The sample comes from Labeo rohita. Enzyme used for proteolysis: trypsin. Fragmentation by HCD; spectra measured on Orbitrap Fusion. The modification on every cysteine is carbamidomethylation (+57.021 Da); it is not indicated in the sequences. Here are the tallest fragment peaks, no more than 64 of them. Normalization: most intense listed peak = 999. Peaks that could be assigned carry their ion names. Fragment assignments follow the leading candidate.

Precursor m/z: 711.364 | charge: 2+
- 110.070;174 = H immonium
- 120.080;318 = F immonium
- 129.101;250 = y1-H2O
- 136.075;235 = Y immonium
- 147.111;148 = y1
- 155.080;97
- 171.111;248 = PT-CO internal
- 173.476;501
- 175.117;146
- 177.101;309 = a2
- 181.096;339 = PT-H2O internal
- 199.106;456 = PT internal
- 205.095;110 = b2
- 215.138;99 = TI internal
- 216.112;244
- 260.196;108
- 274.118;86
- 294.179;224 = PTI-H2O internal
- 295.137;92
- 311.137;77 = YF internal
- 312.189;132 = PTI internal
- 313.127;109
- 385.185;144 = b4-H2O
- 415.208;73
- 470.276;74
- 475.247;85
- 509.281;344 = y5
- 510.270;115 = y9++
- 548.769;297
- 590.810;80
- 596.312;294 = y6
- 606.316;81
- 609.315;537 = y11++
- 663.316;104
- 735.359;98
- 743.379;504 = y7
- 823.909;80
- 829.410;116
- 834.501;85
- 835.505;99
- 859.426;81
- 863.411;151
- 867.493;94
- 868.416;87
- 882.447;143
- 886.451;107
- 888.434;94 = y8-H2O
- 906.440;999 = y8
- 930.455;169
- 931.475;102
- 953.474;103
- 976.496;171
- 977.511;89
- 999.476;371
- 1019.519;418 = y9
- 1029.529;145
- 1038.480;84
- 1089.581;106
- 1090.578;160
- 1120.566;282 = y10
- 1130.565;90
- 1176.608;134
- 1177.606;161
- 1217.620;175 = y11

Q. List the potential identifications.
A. GFPTIYFSPAGHK
P(correct): 0.99

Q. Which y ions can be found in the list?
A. y1, y5, y6, y7, y8, y9, y10 and y11.

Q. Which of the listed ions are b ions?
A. b2.

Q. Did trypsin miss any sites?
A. Missed sites: 0.

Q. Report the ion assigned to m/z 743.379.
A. The ion y7 gives the peak at m/z 743.379; it corresponds to the last 7 residues (FSPAGHK), charge 1+.